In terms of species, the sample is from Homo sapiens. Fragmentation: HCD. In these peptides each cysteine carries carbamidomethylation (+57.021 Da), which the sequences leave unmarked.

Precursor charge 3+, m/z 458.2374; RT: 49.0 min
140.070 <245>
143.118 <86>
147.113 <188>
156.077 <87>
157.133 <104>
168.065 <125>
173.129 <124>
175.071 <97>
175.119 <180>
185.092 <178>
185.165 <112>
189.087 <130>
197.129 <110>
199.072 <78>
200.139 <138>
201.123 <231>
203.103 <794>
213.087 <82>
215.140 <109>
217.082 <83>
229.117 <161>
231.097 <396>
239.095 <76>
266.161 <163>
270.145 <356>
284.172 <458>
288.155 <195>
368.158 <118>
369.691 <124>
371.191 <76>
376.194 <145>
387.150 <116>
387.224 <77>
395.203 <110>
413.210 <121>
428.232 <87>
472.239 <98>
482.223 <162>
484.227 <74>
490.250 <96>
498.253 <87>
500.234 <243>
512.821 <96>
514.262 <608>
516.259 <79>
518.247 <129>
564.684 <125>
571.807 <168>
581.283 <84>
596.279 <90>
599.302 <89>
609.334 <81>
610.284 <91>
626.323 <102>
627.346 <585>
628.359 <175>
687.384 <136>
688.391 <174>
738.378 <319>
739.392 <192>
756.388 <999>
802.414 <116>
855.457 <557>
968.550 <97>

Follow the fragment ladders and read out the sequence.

Precursor m/z 458.2374, charge 3+, neutral mass 1371.690 Da.

y ladder from the C-terminus, baseline water + proton = 19.018:
y1 147.113: +128.095 = K
y2 284.172: +137.059 = H
y3 413.210: +129.038 = E
y4 514.262: +101.052 = T
y5 627.346: +113.084 = L/I
y6 756.388: +129.042 = E
y7 855.457: +99.069 = V
y8 968.550: +113.093 = L/I
Difference between MH+ and the last y ion: 404.15 = a gap, not read here

With a proton (1.007) as the starting point, the b ladder from the N-terminus reads:
b2 231.097: +230.090 = maybe E + T, or M + V; order not shown
b? 518.247: +287.150 = maybe M + R; order not shown

The complement of y 968.550 lies 174.06 from b 231.097: maybe S + S

What the steps support is [230.090 Da][174.06 Da]LVELTEHK; they leave the rest open. Read L as L or I.

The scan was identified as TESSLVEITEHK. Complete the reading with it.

The gap of 230.090 is TE, calculated 230.090.
The gap of 174.06 is SS, calculated 174.064.
Its calculated mass is 1371.688 Da, and the precursor gives 1371.690.

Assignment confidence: 0.99
Ion assignments: y1 (147.113); int(SL-CO) (173.129); int(SS) (175.071); int(ES-CO) (189.087); int(IT-H2O) (197.129); int(ES-H2O) (199.072); int(SL) (201.123); a2 (203.103); b2-H2O (213.087); int(IT) (215.140); int(ES) (217.082); int(VE) (229.117); b2 (231.097); y2-H2O (266.161); int(SSL-H2O) (270.145); y2 (284.172); int(SSL) (288.155); int(TEH) (368.158); y6-H2O++ (369.691); b4-H2O (387.150); int(SSLV) (387.224); y3-H2O (395.203); y3 (413.210); y7++ (428.232); a5 (490.250); b5-H2O (500.234); y4 (514.262); b5 (518.247); y10++ (571.807); b6-H2O (599.302); y5-H2O (609.334); y5 (627.346); y6-H2O (738.378); y6 (756.388); y7 (855.457); y8 (968.550)